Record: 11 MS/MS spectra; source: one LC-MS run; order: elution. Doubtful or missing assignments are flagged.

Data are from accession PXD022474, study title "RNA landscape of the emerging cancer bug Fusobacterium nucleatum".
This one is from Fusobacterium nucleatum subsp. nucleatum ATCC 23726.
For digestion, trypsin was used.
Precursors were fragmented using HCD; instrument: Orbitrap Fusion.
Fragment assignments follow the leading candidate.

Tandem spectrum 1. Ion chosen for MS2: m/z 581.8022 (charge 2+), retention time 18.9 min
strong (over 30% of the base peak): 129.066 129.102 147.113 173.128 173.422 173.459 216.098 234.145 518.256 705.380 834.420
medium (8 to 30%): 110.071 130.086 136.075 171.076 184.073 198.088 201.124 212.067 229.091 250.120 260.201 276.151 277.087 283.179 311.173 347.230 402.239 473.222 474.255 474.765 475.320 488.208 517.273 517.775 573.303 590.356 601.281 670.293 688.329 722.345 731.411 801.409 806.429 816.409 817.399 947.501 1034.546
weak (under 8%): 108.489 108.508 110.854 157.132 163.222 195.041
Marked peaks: 834.420 (y7) | 129.102 (y1-H2O) | 173.128 (internal SL-CO) | 147.113 (y1) | 216.098 (b3) | 234.145 (y2) | 705.380 (y6) | 129.066 (b2) | 130.086 (y1-NH3) | 816.409 (y7-H2O) | 947.501 (y8) | 517.775 (y9^2) | 347.230 (y3) | 201.124 (internal SL) | 590.356 (y5) | 1034.546 (y9) | 474.255 (y8^2) | 198.088 (b3-H2O) | 311.173 (b4-H2O) | 475.320 (y4) | 817.399 (y7-NH3)
Match: GASLEN[Deamidated]DKISK [almost certain, 99%]

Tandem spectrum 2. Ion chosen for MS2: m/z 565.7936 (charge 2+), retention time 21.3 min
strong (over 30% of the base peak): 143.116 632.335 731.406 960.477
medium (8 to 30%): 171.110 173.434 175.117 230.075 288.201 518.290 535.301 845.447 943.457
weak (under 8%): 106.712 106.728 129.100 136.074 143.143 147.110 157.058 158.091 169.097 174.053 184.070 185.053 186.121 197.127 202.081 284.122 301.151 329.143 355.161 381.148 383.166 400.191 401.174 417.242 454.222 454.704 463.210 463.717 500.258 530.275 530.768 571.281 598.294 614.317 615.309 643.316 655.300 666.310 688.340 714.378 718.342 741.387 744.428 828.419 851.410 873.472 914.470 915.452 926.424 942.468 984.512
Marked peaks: 960.477 (y8) | 143.116 (a2) | 632.335 (y5) | 731.406 (y6) | 230.075 (internal N[Deamidated]N) | 171.110 (b2) | 288.201 (y2) | 845.447 (y7) | 943.457 (y8-NH3) | 518.290 (y4) | 175.117 (y1) | 615.309 (y5-NH3) | 329.143 (internal VN[Deamidated]N) | 417.242 (y3) | 202.081 (internal N[Deamidated]N-CO) | 942.468 (y8-H2O) | 614.317 (y5-H2O) | 714.378 (y6-NH3) | 828.419 (y7-NH3) | 530.275 (y9^2) | 158.091 (y1-NH3)
Match: AVN[Deamidated]NVNTEIR [almost certain, 99%]

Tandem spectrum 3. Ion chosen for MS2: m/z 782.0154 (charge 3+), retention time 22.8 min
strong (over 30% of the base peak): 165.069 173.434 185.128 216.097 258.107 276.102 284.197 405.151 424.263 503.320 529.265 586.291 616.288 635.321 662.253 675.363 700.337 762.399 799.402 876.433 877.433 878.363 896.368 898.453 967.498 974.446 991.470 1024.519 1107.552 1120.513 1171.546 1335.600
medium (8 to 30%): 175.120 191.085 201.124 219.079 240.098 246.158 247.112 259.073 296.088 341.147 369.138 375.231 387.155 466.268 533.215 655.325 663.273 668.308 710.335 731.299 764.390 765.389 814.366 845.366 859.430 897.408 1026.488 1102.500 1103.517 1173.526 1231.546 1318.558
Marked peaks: 991.470 (y9) | 762.399 (y7) | 1120.513 (y10) | 1335.600 (y12) | 276.102 (b2) | 877.433 (y8) | 662.253 (b5) | 405.151 (b3) | 675.363 (y6) | 503.320 (y4) | 974.446 (y9-NH3) | 897.408 (y16-H2O^2) | 1231.546 (y11-NH3) | 1102.500 (y10-H2O) | 341.147 (b3-CH4SO) | 668.308 (y12^2) | 375.231 (y3) | 859.430 (y8-H2O) | 1318.558 (y12-NH3) | 387.155 (internal EQE) | 259.073 (b2-NH3)
Match: M[Oxidation]QEQEFSLSQENN[Deamidated]SGDKVEK [about even, 60%]; or M[Oxidation]QEQEFSLSQEN[Deamidated]NSGDKVEK [less likely, 35%]

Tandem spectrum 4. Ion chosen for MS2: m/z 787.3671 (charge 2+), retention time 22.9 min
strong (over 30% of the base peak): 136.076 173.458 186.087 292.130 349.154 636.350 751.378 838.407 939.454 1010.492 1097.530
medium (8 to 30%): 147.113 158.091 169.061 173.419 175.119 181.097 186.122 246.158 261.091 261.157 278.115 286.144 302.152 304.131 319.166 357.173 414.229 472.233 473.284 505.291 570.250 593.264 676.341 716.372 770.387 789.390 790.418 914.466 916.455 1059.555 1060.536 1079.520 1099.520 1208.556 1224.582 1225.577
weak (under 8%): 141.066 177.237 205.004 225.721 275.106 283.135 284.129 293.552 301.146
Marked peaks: 636.350 (y5) | 1097.530 (y10) | 136.076 (Y immonium) | 186.087 (b2) | 939.454 (y8) | 751.378 (y6) | 838.407 (y7) | 1010.492 (y9) | 349.154 (b3) | 292.130 (internal YQ) | 175.119 (y1) | 1208.556 (y11-NH3) | 246.158 (y2) | 473.284 (y4) | 1225.577 (y11) | 1079.520 (y10-H2O) | 169.061 (b2-NH3) | 278.115 (internal NY) | 158.091 (a2)
Match: ANYQSATSN[Deamidated]YNIAR [almost certain, 99%]

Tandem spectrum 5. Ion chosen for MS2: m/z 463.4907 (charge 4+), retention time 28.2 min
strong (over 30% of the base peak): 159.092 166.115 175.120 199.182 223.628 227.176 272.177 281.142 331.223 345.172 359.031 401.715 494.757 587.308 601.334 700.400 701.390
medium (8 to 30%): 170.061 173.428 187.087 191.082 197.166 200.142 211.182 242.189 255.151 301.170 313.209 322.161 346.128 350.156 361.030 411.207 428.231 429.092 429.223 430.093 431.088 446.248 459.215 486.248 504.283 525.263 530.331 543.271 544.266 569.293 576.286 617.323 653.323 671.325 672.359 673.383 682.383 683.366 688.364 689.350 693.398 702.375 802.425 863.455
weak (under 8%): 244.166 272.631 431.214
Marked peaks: 159.092 (W immonium) | 700.400 (b6) | 401.715 (y7^2) | 223.628 (y3^2) | 345.172 (y6^2) | 281.142 (y4^2) | 175.120 (y1) | 331.223 (y2) | 166.115 (y2^2) | 494.757 (y8^2) | 587.308 (b5) | 346.128 (internal TED) | 459.215 (internal ITED) | 576.286 (y9^2) | 863.455 (b7) | 446.248 (y3) | 486.248 (y8-NH3^2) | 429.223 (y3-NH3) | 569.293 (b5-H2O) | 543.271 (y4-H2O) | 428.231 (internal WIGA) | 682.383 (b6-H2O) | 683.366 (b6-NH3) | 671.325 (y6-H2O) | 802.425 (y7) | 242.189 (b2) | 313.209 (y2-H2O) | 272.631 (y4-NH3^2)
Match: KITEDLYWIGAN[Deamidated]DRR [almost certain, 99%]

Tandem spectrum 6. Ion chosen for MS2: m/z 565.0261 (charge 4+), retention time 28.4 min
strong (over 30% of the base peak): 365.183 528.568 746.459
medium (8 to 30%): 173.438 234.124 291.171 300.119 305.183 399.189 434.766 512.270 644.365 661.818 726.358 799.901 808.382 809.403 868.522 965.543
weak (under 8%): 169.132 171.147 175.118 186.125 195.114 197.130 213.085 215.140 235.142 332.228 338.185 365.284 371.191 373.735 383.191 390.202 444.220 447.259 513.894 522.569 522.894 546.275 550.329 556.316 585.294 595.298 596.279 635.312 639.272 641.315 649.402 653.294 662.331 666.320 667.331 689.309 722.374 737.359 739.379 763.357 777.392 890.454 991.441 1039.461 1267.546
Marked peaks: 300.119 (b3) | 399.189 (b4) | 799.901 (y13^2) | 512.270 (b5) | 726.358 (y12^2) | 447.259 (y4) | 371.191 (a4) | 332.228 (y3) | 338.185 (y6^2)
Match: [Delta:H(2)C(2)]-SGEVLM[Oxidation]FENTRFEDLDGKK [about even, 40%]

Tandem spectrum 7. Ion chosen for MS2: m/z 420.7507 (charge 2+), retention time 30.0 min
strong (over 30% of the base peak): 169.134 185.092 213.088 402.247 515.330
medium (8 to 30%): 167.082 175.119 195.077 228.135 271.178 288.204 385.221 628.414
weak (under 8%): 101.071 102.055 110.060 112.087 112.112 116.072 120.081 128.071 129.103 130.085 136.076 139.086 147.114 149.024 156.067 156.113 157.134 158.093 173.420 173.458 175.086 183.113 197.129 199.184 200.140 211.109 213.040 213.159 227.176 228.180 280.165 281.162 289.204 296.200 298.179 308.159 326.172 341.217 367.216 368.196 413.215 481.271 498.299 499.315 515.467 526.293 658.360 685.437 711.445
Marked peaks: 515.330 (y4) | 213.088 (b2) | 185.092 (a2) | 402.247 (y3) | 175.119 (y1) | 228.135 (internal LN) | 195.077 (b2-H2O) | 628.414 (y5) | 385.221 (y3-NH3) | 271.178 (y2-NH3) | 288.204 (y2) | 298.179 (a3) | 200.140 (internal LN-CO) | 128.071 (a1) | 685.437 (y6) | 158.093 (y1-NH3) | 326.172 (b3) | 102.055 (E immonium) | 341.217 (internal ILN) | 308.159 (b3-H2O) | 112.087 (R-NH3 immonium) | 227.176 (internal IL) | 156.067 (b1)
Match: [Delta:H(2)C(2)]-EGILNIR [highly likely, 85%]

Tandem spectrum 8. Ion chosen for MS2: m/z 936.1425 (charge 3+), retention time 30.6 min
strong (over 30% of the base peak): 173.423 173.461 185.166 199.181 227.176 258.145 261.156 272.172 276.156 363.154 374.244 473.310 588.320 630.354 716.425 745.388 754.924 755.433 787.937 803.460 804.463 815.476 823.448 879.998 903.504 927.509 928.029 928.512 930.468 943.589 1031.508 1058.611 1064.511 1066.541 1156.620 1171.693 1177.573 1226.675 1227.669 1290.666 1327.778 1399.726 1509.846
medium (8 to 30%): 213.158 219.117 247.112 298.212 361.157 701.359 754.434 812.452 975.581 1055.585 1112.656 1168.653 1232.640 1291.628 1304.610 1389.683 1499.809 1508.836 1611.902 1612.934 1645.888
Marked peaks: 630.354 (y6) | 930.468 (y9) | 1177.573 (b10) | 745.388 (y7) | 1031.508 (y10) | 1290.666 (b11) | 1304.610 (y13)
Match: KIGEQEYESLLVIDGTTGQN[Deamidated]GLNQAK [highly likely, 85%]

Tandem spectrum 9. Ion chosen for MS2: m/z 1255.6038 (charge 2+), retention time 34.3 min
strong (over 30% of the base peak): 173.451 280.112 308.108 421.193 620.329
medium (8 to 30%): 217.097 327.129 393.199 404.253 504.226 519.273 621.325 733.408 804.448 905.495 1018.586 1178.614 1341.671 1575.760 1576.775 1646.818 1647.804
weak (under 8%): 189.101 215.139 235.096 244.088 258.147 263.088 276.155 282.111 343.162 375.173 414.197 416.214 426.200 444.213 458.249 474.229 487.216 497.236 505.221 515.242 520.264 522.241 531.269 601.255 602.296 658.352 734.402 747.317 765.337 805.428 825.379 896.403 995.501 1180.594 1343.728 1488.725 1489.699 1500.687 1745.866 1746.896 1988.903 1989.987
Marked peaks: 280.112 (a2) | 308.108 (b2) | 620.329 (y5) | 421.193 (b3) | 905.495 (y8) | 804.448 (y7) | 733.408 (y6) | 1178.614 (y10) | 1646.818 (y14) | 1576.775 (y13 M+1) | 404.253 (y3) | 1341.671 (y11) | 1575.760 (y13) | 504.226 (b4-H2O) | 393.199 (a3) | 1018.586 (y9) | 519.273 (y4) | 522.241 (b4) | 215.139 (internal IT) | 1488.725 (y12) | 1745.866 (y15) | 258.147 (y2-H2O) | 343.162 (internal N[Deamidated]GAV) | 747.317 (b7-H2O) | 375.173 (internal C[Carbamidomethyl]IT) | 276.155 (y2) | 765.337 (b7)
Match: C[Carbamidomethyl]FITN[Deamidated]GAVASFYC[Carbamidomethyl]ITAITDKEK [highly likely, 90%]

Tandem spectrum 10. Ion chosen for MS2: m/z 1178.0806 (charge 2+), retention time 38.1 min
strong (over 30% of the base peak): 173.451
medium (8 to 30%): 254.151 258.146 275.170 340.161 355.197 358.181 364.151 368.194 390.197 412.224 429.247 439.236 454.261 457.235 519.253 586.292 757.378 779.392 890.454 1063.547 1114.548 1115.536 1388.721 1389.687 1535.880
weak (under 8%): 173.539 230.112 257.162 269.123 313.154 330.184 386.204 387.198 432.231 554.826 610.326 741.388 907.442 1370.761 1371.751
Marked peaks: 390.197 (y3) | 258.146 (y2-NH3) | 275.170 (y2) | 1388.721 (y12) | 429.247 (a6) | 1063.547 (y9) | 340.161 (b5-H2O) | 457.235 (b6) | 586.292 (b7-H2O) | 364.151 (internal FTD) | 779.392 (y6) | 439.236 (b6-H2O) | 907.442 (y7) | 230.112 (internal GAT) | 257.162 (y2-H2O)
Match: AGATGVFTDFPDLGVQFLEN[Deamidated]QK [highly likely, 90%]

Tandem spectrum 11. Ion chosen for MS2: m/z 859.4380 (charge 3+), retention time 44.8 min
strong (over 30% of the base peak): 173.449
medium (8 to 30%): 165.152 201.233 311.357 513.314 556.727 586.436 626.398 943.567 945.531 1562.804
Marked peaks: 513.314 (y5) | 943.567 (y9) | 626.398 (y6)
Match: AGEADLVIAGGTESM[Oxidation]SGAGFILPGAIR [about even, 55%]